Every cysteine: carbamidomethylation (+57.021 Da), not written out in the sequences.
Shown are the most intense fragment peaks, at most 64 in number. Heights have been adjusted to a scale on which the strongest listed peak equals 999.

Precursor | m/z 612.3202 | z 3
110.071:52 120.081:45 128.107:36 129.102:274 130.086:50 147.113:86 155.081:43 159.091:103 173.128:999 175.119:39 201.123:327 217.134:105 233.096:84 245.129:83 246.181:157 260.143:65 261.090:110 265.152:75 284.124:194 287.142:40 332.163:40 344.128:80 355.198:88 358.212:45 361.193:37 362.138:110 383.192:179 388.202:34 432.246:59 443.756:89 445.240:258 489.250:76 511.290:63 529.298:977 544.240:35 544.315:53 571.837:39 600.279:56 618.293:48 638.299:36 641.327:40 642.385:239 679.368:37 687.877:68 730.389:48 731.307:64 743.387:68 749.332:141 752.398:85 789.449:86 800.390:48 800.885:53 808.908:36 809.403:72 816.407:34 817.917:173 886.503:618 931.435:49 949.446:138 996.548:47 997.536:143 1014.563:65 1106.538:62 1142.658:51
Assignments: [(147.113, "y1 +K"), (246.181, "y2 +V"), (432.246, "y4 +GE"), (529.298, "y5 +P"), (265.152, "y5^2"), (642.385, "y6 +L"), (789.449, "y7 +F"), (886.503, "y8 +P"), (443.756, "y8^2"), (1014.563, "y9 +Q"), (1142.658, "y10 +K"), (571.837, "y10^2"), (687.877, "y12^2 +TM"), (752.398, "y13^2 +E"), (817.917, "y14^2 +M"), (201.123, "b2 +SL"), (332.163, "b3 +M"), (949.446, "b8"), (129.102, "y1-H2O"), (130.086, "y1-NH3"), (511.290, "y5-H2O"), (996.548, "y9-H2O"), (997.536, "y9-NH3"), (679.368, "y12-NH3^2"), (743.387, "y13-H2O^2"), (808.908, "y14-H2O^2"), (809.403, "y14-NH3^2"), (544.240, "b5-H2O"), (931.435, "b8-H2O"), (173.128, "a2"), (155.081, "internal-PG"), (217.134, "internal-PF-CO"), (233.096, "internal-TM"), (245.129, "internal-PF"), (260.143, "internal-MK"), (261.090, "internal-ME"), (284.124, "internal-PGE"), (344.128, "internal-MET-H2O"), (358.212, "internal-PFL"), (361.193, "internal-TMK"), (362.138, "internal-MET"), (383.192, "internal-PGEV"), (388.202, "internal-MKQ"), (489.250, "internal-TMKQ"), (641.327, "internal-PFLPGE"), (120.081, "imm(F)")]
Likeliest peptide: SLMETMKQPFLPGEVK (confident, 99%)
Molecular formula: C82H135N19O24S2 | Share of listed intensity explained: 84% | Observed mass: 1833.939 Da

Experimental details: The biological material was derived from Homo sapiens. Enzyme used for proteolysis: trypsin. The peptide ions were fragmented by HCD.